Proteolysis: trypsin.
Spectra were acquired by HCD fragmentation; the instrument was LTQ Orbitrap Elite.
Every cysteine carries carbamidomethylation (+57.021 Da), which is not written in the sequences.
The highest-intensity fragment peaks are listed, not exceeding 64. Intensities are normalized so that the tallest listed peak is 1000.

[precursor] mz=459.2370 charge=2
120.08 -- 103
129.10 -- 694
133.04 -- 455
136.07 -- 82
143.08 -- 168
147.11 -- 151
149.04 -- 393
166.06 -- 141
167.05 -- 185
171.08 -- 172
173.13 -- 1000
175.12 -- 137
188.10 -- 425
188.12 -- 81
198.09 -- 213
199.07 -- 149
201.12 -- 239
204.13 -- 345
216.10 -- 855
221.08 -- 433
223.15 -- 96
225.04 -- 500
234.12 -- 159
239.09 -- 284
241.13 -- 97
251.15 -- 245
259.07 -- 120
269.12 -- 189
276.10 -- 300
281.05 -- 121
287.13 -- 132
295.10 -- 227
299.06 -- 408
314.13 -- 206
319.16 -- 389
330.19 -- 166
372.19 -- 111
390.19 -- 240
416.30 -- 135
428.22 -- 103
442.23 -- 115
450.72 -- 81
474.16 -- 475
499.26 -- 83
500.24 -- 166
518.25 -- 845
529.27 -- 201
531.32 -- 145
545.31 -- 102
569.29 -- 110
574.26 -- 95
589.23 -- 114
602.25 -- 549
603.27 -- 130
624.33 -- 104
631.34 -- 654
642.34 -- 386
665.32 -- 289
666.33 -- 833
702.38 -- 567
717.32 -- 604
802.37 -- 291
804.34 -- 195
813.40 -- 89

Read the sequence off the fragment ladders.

With a charge of 2+, the precursor at m/z 459.2370 amounts to 916.459 Da as a neutral molecule.

y ions, from the C-terminus, starting at water plus a proton (19.018):
y1 147.11: +128.09 = K
y2 204.13: +57.02 = G
y3 319.16: +115.03 = a mass that would fit D
y4 390.19: +71.03 = A
y ion 518.25: +128.06 = a mass that would fit Q, or A + G
y ion 631.34: +113.09 = L/I
y ion 702.38: +71.04 = A
Last y ion to whole peptide (MH+): 215.09 = a mass that would fit N + T, or Q + S

Start at 1.007 (a proton) and follow the b series from the N-terminus:
b2 216.10: +215.09 = a mass that would fit N + T, or Q + S
b3 287.13: +71.03 = A

These steps get as far as <gap 215.09>AL<gap 128.06>A<gap 115.03>GK, leaving the gaps open. I and L are not distinguished.

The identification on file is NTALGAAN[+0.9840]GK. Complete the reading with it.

NT weighs 215.091, for the gap of 215.09.
GA weighs 128.059, for the gap of 128.06.
N[+0.9840] weighs 115.027, for the gap of 115.03.
Calculated mass 916.461 Da; observed 916.459 Da.

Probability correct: 99%
Assigned peaks:
y1-H2O	129.10
y1	147.11
a2	188.10
b2-H2O	198.09
b2-NH3	199.07
y2	204.13
b2	216.10
b3-H2O	269.12
b3	287.13
y3	319.16
y4-H2O	372.19
y4	390.19
prec-NH3 2+	450.72
y6	518.25
y7	631.34
y8	702.38